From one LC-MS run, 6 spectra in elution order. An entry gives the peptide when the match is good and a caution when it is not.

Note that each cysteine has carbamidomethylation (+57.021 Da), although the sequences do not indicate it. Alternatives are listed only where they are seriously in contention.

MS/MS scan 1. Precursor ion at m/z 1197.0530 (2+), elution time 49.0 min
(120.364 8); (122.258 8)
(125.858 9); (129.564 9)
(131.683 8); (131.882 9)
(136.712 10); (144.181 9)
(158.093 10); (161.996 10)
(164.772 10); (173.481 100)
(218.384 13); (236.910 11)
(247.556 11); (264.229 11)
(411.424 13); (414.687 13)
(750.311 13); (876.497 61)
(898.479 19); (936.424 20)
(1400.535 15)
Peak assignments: nothing assigned
Possible identities: unknown

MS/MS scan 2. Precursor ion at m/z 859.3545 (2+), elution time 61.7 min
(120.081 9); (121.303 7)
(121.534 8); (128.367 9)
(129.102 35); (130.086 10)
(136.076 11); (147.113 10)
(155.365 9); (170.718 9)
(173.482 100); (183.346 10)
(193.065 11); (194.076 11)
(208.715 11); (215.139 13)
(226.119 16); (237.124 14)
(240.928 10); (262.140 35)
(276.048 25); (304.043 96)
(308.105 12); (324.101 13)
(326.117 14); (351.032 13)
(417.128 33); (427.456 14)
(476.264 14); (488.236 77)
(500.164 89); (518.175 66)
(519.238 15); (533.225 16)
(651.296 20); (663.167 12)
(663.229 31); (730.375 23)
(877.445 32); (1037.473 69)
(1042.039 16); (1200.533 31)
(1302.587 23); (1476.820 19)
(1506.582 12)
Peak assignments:
147.11: y1
262.14: y2
324.10: b2
129.10: y1-H2O
130.09: y1-NH3
136.08: imm(Y)
Possible identities:
#1 YCGDKTCM[+15.9949]HTVSDK (0.50)

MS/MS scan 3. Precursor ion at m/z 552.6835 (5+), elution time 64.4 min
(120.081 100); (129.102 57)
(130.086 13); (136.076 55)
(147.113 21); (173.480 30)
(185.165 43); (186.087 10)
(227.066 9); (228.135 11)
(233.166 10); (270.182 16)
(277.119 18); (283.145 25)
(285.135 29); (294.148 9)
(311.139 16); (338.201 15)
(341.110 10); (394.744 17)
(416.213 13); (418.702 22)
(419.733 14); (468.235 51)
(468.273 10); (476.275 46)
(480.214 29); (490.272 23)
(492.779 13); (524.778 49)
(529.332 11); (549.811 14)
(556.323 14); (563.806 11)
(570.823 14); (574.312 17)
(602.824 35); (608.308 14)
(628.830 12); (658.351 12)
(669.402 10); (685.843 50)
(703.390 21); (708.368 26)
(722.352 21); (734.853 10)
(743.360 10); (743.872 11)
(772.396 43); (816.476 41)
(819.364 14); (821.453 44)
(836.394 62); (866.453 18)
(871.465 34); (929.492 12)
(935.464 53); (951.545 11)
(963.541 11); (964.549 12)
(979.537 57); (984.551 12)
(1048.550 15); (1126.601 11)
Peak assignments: nothing assigned
Possible identities: unknown

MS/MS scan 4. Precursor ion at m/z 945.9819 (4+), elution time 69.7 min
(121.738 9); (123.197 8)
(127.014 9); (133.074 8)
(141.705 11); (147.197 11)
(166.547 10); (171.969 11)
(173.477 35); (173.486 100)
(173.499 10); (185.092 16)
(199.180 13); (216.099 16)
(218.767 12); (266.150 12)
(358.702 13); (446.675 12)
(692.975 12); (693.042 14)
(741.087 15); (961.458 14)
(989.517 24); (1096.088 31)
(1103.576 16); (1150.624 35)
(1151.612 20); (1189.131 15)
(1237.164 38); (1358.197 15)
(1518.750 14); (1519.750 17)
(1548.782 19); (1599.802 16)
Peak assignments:
1150.62: y10
1548.78: y13
989.52: y18^2+
1237.16: y23^2+
216.10: b2
1519.75: b29-H2O^2+
Possible identities:
#1 SQPAFM[+15.9949]QSSLSQPSVVLSGTAIHNFPTVQHQELAK (0.60)

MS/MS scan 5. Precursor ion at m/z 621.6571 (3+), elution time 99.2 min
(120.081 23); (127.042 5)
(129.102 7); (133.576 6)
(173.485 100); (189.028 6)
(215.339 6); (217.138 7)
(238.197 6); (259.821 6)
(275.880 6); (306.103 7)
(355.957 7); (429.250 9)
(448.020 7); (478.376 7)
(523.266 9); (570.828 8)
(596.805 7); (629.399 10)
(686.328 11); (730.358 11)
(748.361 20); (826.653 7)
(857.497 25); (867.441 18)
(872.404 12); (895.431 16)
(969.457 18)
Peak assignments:
857.50: y7
429.25: y7^2+
730.36: b6
120.08: imm(F)
Possible identities:
#1 EKEELTFEMLVLEPR (0.40)

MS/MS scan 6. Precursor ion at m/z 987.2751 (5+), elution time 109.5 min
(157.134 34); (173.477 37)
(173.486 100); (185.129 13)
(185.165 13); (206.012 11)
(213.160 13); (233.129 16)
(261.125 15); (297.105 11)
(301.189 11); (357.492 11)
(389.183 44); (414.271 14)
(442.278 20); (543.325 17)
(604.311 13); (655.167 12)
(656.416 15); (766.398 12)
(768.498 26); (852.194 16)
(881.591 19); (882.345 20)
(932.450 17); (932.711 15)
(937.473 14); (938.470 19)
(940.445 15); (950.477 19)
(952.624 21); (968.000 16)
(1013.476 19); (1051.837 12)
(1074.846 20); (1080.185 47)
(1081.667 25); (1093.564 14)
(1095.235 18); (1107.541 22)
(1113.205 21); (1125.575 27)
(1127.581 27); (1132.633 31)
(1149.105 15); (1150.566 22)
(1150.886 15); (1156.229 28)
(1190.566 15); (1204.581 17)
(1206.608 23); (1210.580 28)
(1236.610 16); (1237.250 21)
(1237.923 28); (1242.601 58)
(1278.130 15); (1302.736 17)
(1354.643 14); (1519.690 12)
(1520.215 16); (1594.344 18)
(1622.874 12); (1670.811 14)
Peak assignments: nothing assigned
Possible identities: unassigned

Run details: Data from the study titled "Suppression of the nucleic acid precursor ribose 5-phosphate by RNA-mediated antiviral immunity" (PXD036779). Source species: Homo sapiens. Sample details: strain: HEK293 (PKR suppressed); material: cells; time: 48 h after transfection; extract: GFP-Trap pull-down, tryptic digest. Protease for the digest: trypsin. Spectrometer: Orbitrap Fusion.